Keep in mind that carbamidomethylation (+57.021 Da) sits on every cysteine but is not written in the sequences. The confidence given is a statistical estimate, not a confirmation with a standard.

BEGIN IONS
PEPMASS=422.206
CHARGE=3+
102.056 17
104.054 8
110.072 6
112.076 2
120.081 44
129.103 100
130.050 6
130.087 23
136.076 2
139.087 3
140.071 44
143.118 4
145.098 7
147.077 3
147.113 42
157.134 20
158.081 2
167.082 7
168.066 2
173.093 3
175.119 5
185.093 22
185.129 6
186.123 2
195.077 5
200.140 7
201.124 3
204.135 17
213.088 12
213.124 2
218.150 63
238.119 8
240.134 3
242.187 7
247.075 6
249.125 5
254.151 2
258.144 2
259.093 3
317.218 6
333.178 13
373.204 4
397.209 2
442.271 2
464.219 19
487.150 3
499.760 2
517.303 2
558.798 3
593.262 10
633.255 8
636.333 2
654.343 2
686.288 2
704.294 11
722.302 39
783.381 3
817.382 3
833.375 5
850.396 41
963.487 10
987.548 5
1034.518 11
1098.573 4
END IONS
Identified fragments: {"147.113": "y(1)+", "218.150": "y(2)+", "333.178": "y(3)+", "464.219": "y(4)+", "593.262": "y(5)+", "722.302": "y(6)+", "850.396": "y(7)+", "963.487": "y(8)+", "1034.518": "y(9)+", "129.103": "y(1)-H2O+", "130.087": "y(1)-NH3+", "200.140": "y(2)-H2O+", "201.124": "y(2)-NH3+", "704.294": "y(6)-H2O+", "833.375": "y(7)-NH3+", "213.088": "b(2)-H2O+", "397.209": "b(4)-H2O+", "654.343": "b(6)-H2O+", "102.056": "a(1)+", "145.098": "internal-TA-CO", "157.134": "internal-AL-CO", "173.093": "internal-TA", "185.129": "internal-AL", "240.134": "internal-KE-H2O", "242.187": "internal-LK", "247.075": "internal-MD", "258.144": "internal-KE", "259.093": "internal-EE", "104.054": "imm M"}
Top candidate: ETALKEEMDAK (99%)
Mods: none
Elemental formula: C52H89N13O21S
Intensity explained: 67%
Cleavages seen: 9 of 10
Protein match: Ribosomal protein L19 (BJF96_g989, A0A2J8CFP4)
Location: 166-176
Species: Verticillium dahliae
Observed mass: 1263.596 Da

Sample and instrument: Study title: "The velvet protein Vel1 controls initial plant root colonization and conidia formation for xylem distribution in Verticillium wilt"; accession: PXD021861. Sample species: Verticillium dahliae JR2. Experimental condition: strain: JR2; material: mycelium; medium: potato dextrose medium; time: 72 h growth; extract: GFP-Trap affinity pull-down. Digest: trypsin. Which instrument? Q Exactive HF. Where isotope peaks gave a fragment's charge, it was converted to its singly charged m/z.